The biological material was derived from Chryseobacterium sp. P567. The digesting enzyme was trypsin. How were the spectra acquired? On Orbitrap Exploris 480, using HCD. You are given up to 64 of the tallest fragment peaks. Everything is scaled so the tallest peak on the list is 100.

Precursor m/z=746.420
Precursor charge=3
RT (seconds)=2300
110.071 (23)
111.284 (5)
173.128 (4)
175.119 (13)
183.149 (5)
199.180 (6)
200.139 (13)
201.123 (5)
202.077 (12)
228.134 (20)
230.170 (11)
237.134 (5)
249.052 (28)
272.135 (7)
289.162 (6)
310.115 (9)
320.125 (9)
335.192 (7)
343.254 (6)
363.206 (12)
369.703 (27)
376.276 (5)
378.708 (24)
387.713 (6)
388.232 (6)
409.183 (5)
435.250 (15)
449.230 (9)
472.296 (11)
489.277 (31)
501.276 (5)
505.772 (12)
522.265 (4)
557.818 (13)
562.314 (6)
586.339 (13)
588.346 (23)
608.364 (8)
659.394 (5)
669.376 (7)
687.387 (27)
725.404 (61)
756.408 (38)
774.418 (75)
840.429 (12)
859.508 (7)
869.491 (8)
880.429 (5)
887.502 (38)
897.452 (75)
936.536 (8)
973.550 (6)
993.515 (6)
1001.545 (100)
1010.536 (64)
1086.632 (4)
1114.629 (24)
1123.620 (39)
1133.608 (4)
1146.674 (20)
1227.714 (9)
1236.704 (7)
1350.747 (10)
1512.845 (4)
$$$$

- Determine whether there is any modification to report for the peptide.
  Yes. Modification list: a TMT 6/10/11-plex tag on the N-terminus.

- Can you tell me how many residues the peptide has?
  Its length is 18 residues.

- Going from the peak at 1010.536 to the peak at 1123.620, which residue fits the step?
  Subtraction gives 113.084, which matches the residue mass of leucine or isoleucine (L/I) (113.084).

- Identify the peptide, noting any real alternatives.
  [+229.1629]-LENTSINILLGDHVTVNR
Estimated confidence: 99%

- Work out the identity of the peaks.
  y(1) = 175.119, y(2) = 289.162, y(3) = 388.232, y(4) = 489.277, y(5) = 588.346, y(6) = 725.404, y(6)++ = 363.206, y(7) = 840.429, y(8) = 897.452, y(8)++ = 449.230, y(9) = 1010.536, y(9)++ = 505.772, y(10) = 1123.620, y(10)++ = 562.314, y(11) = 1236.704, y(12) = 1350.747, b(1) = 343.254, b(2) = 472.296, b(3) = 586.339, b(4) = 687.387, b(5) = 774.418, b(6) = 887.502, b(7) = 1001.545, b(8) = 1114.629, b(9) = 1227.714, b(12) = 1512.845, y(2)-NH3 = 272.135, y(8)-NH3 = 880.429, y(9)-NH3 = 993.515, b(4)-H2O = 669.376, b(5)-H2O = 756.408, b(6)-H2O = 869.491, a(4) = 659.394, a(6) = 859.508, a(7) = 973.550, a(8) = 1086.632, internal-SI-CO = 173.128, internal-IN-CO = 200.139, internal-SI = 201.123, internal-IN = 228.134, internal-HV = 237.134, internal-GDH = 310.115, internal-GDHV = 409.183, Imm-H = 110.071, intact tag = 230.170

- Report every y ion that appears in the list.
  y1, y2, y3, y4, y5, y6, y7, y8, y9, y10, y11 and y12.

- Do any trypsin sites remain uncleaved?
  None.